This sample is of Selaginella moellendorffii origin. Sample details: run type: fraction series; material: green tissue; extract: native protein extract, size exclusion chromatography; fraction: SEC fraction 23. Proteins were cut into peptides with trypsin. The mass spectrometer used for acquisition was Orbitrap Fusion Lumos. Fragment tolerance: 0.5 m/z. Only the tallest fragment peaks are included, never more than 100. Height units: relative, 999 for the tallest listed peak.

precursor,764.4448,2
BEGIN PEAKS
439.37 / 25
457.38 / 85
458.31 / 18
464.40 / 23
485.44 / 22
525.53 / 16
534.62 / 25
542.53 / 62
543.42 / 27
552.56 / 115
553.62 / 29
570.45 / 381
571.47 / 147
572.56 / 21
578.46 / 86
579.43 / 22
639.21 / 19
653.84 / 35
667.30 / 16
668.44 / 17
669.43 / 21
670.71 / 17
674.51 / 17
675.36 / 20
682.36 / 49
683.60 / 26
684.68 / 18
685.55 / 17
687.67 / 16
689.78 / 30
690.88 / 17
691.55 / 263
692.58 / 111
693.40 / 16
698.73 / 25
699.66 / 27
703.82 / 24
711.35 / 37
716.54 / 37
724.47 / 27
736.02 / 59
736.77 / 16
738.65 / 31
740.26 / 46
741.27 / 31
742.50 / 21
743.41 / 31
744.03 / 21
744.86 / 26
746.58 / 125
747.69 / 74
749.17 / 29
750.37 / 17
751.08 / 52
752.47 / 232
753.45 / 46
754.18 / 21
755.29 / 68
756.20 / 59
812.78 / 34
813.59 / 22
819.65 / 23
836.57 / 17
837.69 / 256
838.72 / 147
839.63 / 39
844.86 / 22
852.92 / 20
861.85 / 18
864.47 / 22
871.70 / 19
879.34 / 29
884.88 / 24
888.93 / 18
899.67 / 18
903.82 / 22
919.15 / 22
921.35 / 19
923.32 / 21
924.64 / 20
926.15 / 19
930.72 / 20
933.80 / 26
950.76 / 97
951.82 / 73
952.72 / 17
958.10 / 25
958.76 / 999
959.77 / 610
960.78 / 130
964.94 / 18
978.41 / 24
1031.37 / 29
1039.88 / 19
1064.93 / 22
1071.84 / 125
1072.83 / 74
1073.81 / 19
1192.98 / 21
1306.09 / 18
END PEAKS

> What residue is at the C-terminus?
Phenylalanine (F).

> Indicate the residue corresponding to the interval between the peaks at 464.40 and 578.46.
Gap: 114.06 | Match: asparagine (N) | Residue mass: 114.04

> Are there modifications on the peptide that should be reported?
No reportable modification.

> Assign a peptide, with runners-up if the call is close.
LTELLPGIINQLGF
Assignment confidence: very high, 99%

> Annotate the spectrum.
mz,ion
958.76,y9
959.77,y9 isotope
570.45,b5
691.55,y6
837.69,b8
571.47,b5 isotope
838.72,b8 isotope
1071.84,y10
552.56,b5-H2O
692.58,y6 isotope
950.76,b9
578.46,y5
457.38,b4
1072.83,y10 isotope
951.82,b9 isotope
542.53,a5
553.62,b5-H2O isotope
439.37,b4-H2O
464.40,y4
819.65,b8-H2O
579.43,y5 isotope
1064.93,b10
1192.98,b11
458.31,b4 isotope